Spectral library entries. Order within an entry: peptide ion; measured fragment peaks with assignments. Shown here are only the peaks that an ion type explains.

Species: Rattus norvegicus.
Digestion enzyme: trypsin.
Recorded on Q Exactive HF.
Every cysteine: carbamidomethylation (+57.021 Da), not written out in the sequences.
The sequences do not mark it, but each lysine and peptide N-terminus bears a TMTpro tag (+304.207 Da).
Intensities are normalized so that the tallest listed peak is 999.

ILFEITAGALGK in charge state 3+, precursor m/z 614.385
120.081/111 = imm. F
145.097/22 = TA-28 internal
155.082/18 = TA-18 internal
173.092/44 = TA internal
197.129/87 = IT-18 internal
200.103/16 = AGA internal
215.139/24 = IT internal
230.114/65 = TAG internal
277.118/41 = FE internal
301.151/14 = TAGA internal
305.215/32 = whole tag
343.197/14 = ITAG internal
390.304/23 = a1
418.299/108 = b1
451.320/140 = y1
508.342/642 = y2
531.383/249 = b2
621.426/205 = y3
650.456/14 = a3
678.452/314 = b3
692.463/60 = y4
749.485/155 = y5
779.500/42 = a4
807.494/999 = b4
820.522/37 = y6
892.584/15 = a5
902.568/18 = b5-18
920.578/290 = b5
1003.616/366 = b6-18
1021.626/211 = b6
1074.652/117 = b7-18
1131.673/22 = b8-18
1149.685/65 = b8
1220.721/20 = b9
Confidence: 99%

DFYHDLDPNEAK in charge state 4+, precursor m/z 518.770
110.071/222 = imm. H
120.081/15 = imm. F
136.076/32 = imm. Y
184.108/13 = PN-28 internal
212.103/69 = PN internal
226.164/16 = y1^2+
253.093/32 = HD internal
305.215/45 = whole tag
341.146/24 = PNE internal
420.242/60 = b1
451.320/522 = y1
481.204/64 = HDLD internal
522.357/195 = y2
633.389/21 = y3-18
651.400/44 = y3
702.378/54 = a3
730.374/295 = b3
839.436/34 = a4
867.432/124 = b4
964.449/10 = b5-18
982.460/534 = b5
1067.549/45 = a6
1095.544/113 = b6
1192.560/74 = b7-18
1210.571/999 = b7
1307.624/34 = b8
1393.673/18 = a9
1403.648/11 = b9-18
1421.667/63 = b9
1533.685/14 = b10-17
Confidence: 99%

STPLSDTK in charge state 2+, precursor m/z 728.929
305.215/68 = whole tag
364.252/17 = a1
392.247/108 = b1
451.320/74 = y1
465.299/34 = a2
475.283/31 = b2-18
493.294/152 = b2
552.368/184 = y2
667.395/54 = y3
675.436/32 = a4
703.431/79 = b4
754.427/118 = y4
790.464/38 = b5
867.510/23 = y5
887.477/12 = b6-18
905.490/183 = b6
946.553/17 = y6-18
964.564/297 = y6
1006.537/34 = b7
1065.613/68 = y7
1456.851/999 = prec
Confidence: 99%

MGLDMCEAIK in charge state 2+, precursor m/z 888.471
305.215/206 = whole tag
436.255/171 = b1
451.320/445 = y1
493.276/85 = b2
564.404/126 = y2
606.362/81 = b3
635.442/142 = y3
721.389/353 = b4
764.485/77 = y4
852.421/143 = b5
924.516/91 = y5
1012.459/99 = b6
1055.556/193 = y6
1141.503/254 = b7
1170.583/86 = y7
1212.542/324 = b8
1325.624/225 = b9
1340.689/119 = y9
1775.937/999 = prec
Confidence: 99%